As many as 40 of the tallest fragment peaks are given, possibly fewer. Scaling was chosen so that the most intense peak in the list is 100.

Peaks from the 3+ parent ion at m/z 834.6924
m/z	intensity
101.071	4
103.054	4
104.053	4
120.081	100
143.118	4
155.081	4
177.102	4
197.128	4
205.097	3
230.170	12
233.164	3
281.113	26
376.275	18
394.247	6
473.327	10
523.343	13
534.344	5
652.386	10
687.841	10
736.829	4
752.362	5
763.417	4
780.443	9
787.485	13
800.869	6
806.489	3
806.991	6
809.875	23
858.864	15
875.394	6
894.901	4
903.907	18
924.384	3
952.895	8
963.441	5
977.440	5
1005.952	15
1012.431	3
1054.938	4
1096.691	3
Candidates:
  (+229.16)-K(+229.16)EESEES(+79.97)DEDMGFGLFD - 0.70
  (+229.16)-K(+229.16)EES(+79.97)EESDEDMGFGLFD - 0.30
Neutral mass: 2501.055 Da
Labelled peaks under the best match:
104.05: imm. M
120.08: imm. F
177.10: int(GF-CO)
205.10: int(GF)
230.17: intact tag
281.11: y2
687.84: b8-H3PO4(2+)
736.83: b8(2+)
752.36: b9-H3PO4(2+)
809.88: b10-H3PO4(2+)
858.86: b10(2+)
875.39: b11-H3PO4(2+)
903.91: b12-H3PO4(2+)
924.38: b11(2+)
952.90: b12(2+)
977.44: b13-H3PO4(2+)
1005.95: b14-H3PO4(2+)
1054.94: b14(2+)

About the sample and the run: Organism: Danio rerio. Sample conditions: material: liver; extract: IMAC phosphopeptide enrichment; tmt mix: wild type and elovl6 knockout livers. Digestion was done with trypsin. Acquired on Q Exactive Plus with HCD.